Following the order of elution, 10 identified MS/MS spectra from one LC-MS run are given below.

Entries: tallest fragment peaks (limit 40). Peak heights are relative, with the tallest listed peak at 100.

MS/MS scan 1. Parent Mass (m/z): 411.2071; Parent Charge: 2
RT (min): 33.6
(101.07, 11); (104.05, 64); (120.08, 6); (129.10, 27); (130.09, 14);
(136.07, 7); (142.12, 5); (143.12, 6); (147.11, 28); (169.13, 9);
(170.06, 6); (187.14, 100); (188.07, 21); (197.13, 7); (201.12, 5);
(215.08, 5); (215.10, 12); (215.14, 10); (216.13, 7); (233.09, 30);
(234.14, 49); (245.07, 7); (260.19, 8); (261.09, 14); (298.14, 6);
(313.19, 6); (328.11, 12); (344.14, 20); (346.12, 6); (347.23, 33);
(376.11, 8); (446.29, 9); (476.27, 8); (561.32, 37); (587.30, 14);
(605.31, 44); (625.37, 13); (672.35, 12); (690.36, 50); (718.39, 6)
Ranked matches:
1. MEDVISK: almost certain
Precursor error: -0.5 ppm; Cleavages seen: 6 of 6; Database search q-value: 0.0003; Protein match: ATPase (GXM18_13045, A0ABX6J8B6); Location: 1-7; Protein's organism: Blautia producta
Peak identities:
m/z 147.11: y1
m/z 234.14: y2
m/z 347.23: y3
m/z 446.29: y4
m/z 561.32: y5
m/z 690.36: y6
m/z 261.09: b2
m/z 376.11: b3
m/z 129.10: y1-H2O
m/z 130.09: y1-NH3
m/z 216.13: y2-H2O
m/z 215.14: y4-NH3++
m/z 672.35: y6-H2O
m/z 233.09: a2
m/z 201.12: int. IS
m/z 215.10: int. DV
m/z 245.07: int. ED
m/z 344.14: int. EDV
m/z 104.05: imm(M)

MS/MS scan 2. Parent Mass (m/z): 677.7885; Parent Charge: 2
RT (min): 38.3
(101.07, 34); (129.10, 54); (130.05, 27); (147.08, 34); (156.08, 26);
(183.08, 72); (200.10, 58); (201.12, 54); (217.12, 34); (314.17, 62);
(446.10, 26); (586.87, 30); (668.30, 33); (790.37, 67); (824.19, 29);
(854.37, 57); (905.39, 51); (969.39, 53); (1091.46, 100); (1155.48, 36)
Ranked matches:
1. AQWDGETGTSM(+15.99)R: highly likely
Precursor error: +0.4 ppm; Cleavages seen: 4 of 11; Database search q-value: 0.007; Protein match: ABC transporter substrate-binding protein (GXM18_23320, A0ABX6JDH6); Location: 501-512; Protein's organism: Blautia producta
Peak identities:
m/z 668.30: y6
m/z 854.37: y8
m/z 969.39: y9
m/z 1155.48: y10
m/z 200.10: b2
m/z 790.37: y8-CH4SO
m/z 905.39: y9-CH4SO
m/z 183.08: b2-NH3
m/z 101.07: imm(Q)

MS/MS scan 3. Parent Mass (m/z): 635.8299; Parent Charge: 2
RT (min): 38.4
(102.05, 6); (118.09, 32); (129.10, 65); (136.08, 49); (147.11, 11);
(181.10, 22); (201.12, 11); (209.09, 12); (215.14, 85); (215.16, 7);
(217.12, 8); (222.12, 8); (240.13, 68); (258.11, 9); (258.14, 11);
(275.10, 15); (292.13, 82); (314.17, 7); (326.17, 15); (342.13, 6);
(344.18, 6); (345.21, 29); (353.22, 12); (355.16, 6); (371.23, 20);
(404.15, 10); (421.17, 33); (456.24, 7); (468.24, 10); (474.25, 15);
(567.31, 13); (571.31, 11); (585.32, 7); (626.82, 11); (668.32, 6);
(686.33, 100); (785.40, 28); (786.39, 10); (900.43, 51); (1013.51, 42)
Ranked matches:
1. EKIDVPDEPTK: almost certain
Precursor error: +0.0 ppm; Cleavages seen: 8 of 10; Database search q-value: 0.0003; Protein match: ABC transporter substrate-binding protein (GXM18_16025, A0ABX6J9S9); Location: 54-64; Protein's organism: Blautia producta
Peak identities:
m/z 147.11: y1
m/z 345.21: y3
m/z 474.25: y4
m/z 686.33: y6
m/z 785.40: y7
m/z 900.43: y8
m/z 1013.51: y9
m/z 571.31: y10++
m/z 258.14: b2
m/z 371.23: b3
m/z 585.32: b5
m/z 129.10: y1-H2O
m/z 456.24: y4-H2O
m/z 668.32: y6-H2O
m/z 240.13: b2-H2O
m/z 353.22: b3-H2O
m/z 468.24: b4-H2O
m/z 567.31: b5-H2O
m/z 102.05: a1
m/z 626.82: precursor-H2O++
m/z 342.13: int. PDE

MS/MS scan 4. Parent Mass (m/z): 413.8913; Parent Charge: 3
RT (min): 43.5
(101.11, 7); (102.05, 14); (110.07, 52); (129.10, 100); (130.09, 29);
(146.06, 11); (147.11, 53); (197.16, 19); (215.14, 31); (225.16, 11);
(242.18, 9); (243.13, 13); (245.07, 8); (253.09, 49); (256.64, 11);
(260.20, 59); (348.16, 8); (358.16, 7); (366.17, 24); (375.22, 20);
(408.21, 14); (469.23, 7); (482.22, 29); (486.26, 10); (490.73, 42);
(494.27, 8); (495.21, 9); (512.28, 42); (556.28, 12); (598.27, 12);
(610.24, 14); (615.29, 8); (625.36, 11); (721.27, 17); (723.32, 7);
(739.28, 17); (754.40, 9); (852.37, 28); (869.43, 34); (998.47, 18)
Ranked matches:
1. KLEDELHDLK: almost certain
Precursor error: +1.1 ppm; Cleavages seen: 9 of 9; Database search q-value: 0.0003; Protein match: Transcription elongation factor GreA (greA_1, A0ABZ0U6V8); Location: 15-24; Protein's organism: Blautia producta
Peak identities:
m/z 147.11: y1
m/z 260.20: y2
m/z 375.22: y3
m/z 512.28: y4
m/z 256.64: y4++
m/z 625.36: y5
m/z 754.40: y6
m/z 869.43: y7
m/z 998.47: y8
m/z 556.28: y9++
m/z 242.18: b2
m/z 486.26: b4
m/z 615.29: b5
m/z 490.73: b8++
m/z 129.10: y1-H2O
m/z 130.09: y1-NH3
m/z 494.27: y4-H2O
m/z 225.16: b2-NH3
m/z 469.23: b4-NH3
m/z 598.27: b5-NH3
m/z 482.22: b8-NH3++
m/z 101.11: a1
m/z 408.21: precursor-NH3+++
m/z 215.14: int. LE-CO
m/z 243.13: int. LE
m/z 245.07: int. ED
m/z 253.09: int. HD
m/z 358.16: int. LED
m/z 366.17: int. LHD
m/z 495.21: int. DELH
m/z 102.05: imm(E)
m/z 110.07: imm(H)

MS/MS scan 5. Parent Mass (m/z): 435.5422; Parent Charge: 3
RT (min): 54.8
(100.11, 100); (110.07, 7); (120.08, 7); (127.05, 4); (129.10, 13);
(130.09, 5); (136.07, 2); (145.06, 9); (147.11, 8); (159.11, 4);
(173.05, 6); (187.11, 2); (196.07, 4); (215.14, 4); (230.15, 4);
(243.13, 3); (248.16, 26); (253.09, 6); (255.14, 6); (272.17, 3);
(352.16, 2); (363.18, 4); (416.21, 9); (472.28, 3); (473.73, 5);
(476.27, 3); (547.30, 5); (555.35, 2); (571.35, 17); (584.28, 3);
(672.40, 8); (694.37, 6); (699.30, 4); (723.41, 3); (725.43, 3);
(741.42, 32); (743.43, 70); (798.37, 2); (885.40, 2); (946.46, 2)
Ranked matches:
1. DGSVDHFALDTK: almost certain
Precursor error: +0.2 ppm; Cleavages seen: 9 of 11; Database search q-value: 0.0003; Protein match: VOC family protein (GXM18_25860, A0ABX6JIF2); Location: 66-77; Protein's organism: Blautia producta
Peak identities:
m/z 147.11: y1
m/z 248.16: y2
m/z 363.18: y3
m/z 476.27: y4
m/z 547.30: y5
m/z 694.37: y6
m/z 416.21: y7++
m/z 946.46: y8
m/z 473.73: y8++
m/z 173.05: b2
m/z 129.10: y1-H2O
m/z 130.09: y1-NH3
m/z 230.15: y2-H2O
m/z 145.06: a2
m/z 352.16: int. VDH
m/z 110.07: imm(H)
m/z 120.08: imm(F)

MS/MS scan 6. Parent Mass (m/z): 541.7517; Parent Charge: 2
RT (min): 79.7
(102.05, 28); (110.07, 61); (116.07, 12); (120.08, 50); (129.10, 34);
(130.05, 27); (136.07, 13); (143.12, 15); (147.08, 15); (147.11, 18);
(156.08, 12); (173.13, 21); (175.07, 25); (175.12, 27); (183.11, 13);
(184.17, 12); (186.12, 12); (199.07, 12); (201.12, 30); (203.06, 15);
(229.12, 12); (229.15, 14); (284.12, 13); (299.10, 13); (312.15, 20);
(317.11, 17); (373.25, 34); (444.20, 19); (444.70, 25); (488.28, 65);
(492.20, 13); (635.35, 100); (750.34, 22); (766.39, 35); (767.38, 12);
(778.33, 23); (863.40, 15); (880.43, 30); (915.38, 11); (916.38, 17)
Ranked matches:
1. DSNMFDVVR: almost certain
Precursor error: +2.4 ppm; Cleavages seen: 6 of 8; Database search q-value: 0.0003; Protein match: V-type ATP synthase alpha chain (atpA, A0ABX6JBI9); Location: 21-29; Protein's organism: Blautia producta
Peak identities:
m/z 175.12: y1
m/z 373.25: y3
m/z 488.28: y4
m/z 635.35: y5
m/z 766.39: y6
m/z 880.43: y7
m/z 203.06: b2
m/z 317.11: b3
m/z 863.40: y7-NH3
m/z 299.10: b3-H2O
m/z 175.07: a2
m/z 120.08: imm(F)

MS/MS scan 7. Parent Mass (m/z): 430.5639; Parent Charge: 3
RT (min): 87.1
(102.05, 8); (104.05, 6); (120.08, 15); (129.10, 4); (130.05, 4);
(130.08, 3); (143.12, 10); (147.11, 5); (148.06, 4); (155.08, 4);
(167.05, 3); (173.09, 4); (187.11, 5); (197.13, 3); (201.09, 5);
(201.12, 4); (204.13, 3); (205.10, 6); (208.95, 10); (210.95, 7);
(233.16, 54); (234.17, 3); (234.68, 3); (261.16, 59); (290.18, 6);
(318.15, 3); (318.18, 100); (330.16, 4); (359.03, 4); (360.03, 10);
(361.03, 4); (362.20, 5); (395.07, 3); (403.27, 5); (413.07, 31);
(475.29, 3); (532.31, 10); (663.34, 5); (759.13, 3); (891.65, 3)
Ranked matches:
1. ELAEAIMGISAGK: highly likely
Precursor error: +0.1 ppm; Cleavages seen: 6 of 12; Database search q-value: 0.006; Protein match: Uncharacterized protein (GXM18_27315, A0ABX6J1P8); Location: 13-25; Protein's organism: Blautia producta
Peak identities:
m/z 147.11: y1
m/z 204.13: y2
m/z 362.20: y4
m/z 475.29: y5
m/z 532.31: y6
m/z 663.34: y7
m/z 129.10: y1-H2O
m/z 130.08: y1-NH3
m/z 187.11: y2-NH3
m/z 173.09: y4-NH3++
m/z 102.05: a1
m/z 104.05: imm(M)

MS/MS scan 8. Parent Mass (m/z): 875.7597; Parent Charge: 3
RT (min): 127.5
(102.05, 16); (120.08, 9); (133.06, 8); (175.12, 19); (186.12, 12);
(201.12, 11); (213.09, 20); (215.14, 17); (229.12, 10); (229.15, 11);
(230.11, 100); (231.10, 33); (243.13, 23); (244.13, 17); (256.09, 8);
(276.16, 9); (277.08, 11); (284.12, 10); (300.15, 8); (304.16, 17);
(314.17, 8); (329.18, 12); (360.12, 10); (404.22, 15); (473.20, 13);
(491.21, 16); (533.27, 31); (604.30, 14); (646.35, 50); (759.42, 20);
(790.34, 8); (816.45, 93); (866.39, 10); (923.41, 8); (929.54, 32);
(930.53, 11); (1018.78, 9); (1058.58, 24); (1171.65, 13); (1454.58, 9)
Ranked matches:
1. M(+15.99)ETIIFDGEDGTELELGILEQTR: almost certain
Precursor error: +1.7 ppm; Cleavages seen: 15 of 22; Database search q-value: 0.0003; Protein match: DUF1292 domain-containing protein (GXM18_20590, A0ABX6JC28); Location: 1-23; Protein's organism: Blautia producta
Peak identities:
m/z 175.12: y1
m/z 276.16: y2
m/z 404.22: y3
m/z 533.27: y4
m/z 646.35: y5
m/z 759.42: y6
m/z 816.45: y7
m/z 929.54: y8
m/z 1058.58: y9
m/z 1171.65: y10
m/z 277.08: b2
m/z 491.21: b4
m/z 604.30: b5
m/z 866.39: b7
m/z 923.41: b8
m/z 1454.58: b13
m/z 213.09: b2-CH4SO
m/z 360.12: b3-H2O
m/z 473.20: b4-H2O
m/z 215.14: int. TI
m/z 230.11: int. QT
m/z 231.10: int. ET
m/z 243.13: int. EL
m/z 300.15: int. ELG
m/z 102.05: imm(E)
m/z 120.08: imm(F)

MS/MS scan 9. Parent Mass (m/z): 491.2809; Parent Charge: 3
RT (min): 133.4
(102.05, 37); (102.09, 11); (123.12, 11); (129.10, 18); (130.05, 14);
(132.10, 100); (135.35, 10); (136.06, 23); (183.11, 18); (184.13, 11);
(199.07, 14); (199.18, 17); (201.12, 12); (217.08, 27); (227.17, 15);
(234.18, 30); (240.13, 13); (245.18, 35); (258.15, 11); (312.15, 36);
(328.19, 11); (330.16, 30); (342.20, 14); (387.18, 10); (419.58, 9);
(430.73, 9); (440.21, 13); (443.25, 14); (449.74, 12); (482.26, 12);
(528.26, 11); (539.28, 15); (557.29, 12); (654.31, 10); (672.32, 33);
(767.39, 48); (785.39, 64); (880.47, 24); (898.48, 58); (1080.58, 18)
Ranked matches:
1. EKEAVDLIISELI: almost certain
Precursor error: +1.9 ppm; Cleavages seen: 8 of 12; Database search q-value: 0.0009; Protein match: ATPase (GXM18_12065, A0ABX6J7V3); Location: 90-102; Protein's organism: Blautia producta
Peak identities:
m/z 132.10: y1
m/z 245.18: y2
m/z 258.15: b2
m/z 387.18: b3
m/z 557.29: b5
m/z 672.32: b6
m/z 785.39: b7
m/z 898.48: b8
m/z 449.74: b8++
m/z 227.17: y2-H2O
m/z 443.25: y4-H2O
m/z 240.13: b2-H2O
m/z 440.21: b4-H2O
m/z 539.28: b5-H2O
m/z 654.31: b6-H2O
m/z 767.39: b7-H2O
m/z 880.47: b8-H2O
m/z 1080.58: b10-H2O
m/z 102.05: a1
m/z 183.11: int. IS-H2O
m/z 199.07: int. SE-H2O
m/z 201.12: int. IS
m/z 217.08: int. SE
m/z 312.15: int. ISE-H2O
m/z 328.19: int. VDL
m/z 330.16: int. ISE
m/z 342.20: int. DLI

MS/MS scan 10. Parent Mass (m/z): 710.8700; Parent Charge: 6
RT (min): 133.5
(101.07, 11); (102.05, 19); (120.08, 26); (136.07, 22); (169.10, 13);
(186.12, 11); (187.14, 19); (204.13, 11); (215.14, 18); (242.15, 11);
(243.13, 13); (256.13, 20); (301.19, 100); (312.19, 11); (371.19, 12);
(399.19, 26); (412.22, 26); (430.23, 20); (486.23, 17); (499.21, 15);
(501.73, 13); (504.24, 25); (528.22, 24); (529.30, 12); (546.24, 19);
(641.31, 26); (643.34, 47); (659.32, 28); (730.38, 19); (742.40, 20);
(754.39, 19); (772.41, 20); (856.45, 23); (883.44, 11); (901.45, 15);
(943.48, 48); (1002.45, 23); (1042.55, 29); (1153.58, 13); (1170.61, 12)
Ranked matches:
1. ESTVEIIEPITYSVSIPASFTPDTNAITLQVSNVNVEPGK: highly likely
Precursor error: +0.6 ppm; Cleavages seen: 14 of 39; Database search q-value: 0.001; Protein match: WxL domain-containing protein (GXM18_15590, A0ABX6JDN2); Location: 45-84; Protein's organism: Blautia producta
Peak identities:
m/z 204.13: y2
m/z 301.19: y3
m/z 430.23: y4
m/z 529.30: y5
m/z 643.34: y6
m/z 742.40: y7
m/z 856.45: y8
m/z 943.48: y9
m/z 1042.55: y10
m/z 1170.61: y11
m/z 546.24: b5
m/z 659.32: b6
m/z 772.41: b7
m/z 901.45: b8
m/z 186.12: y2-H2O
m/z 412.22: y4-H2O
m/z 1153.58: y11-NH3
m/z 399.19: b4-H2O
m/z 528.22: b5-H2O
m/z 641.31: b6-H2O
m/z 754.39: b7-H2O
m/z 883.44: b8-H2O
m/z 102.05: a1
m/z 169.10: int. PA
m/z 187.14: int. IT-CO
m/z 215.14: int. IT
m/z 242.15: int. LQ
m/z 243.13: int. EI
m/z 256.13: int. PAS
m/z 312.19: int. PIT
m/z 499.21: int. PDTNA
m/z 504.24: int. PASFT
m/z 101.07: imm(Q)
m/z 120.08: imm(F)
m/z 136.07: imm(Y)

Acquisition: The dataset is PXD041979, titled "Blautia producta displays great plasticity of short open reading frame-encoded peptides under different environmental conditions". Species: Blautia producta ATCC 27340 = DSM 2950. The proteins underwent trypsin digestion. Ion dissociation was performed by HCD.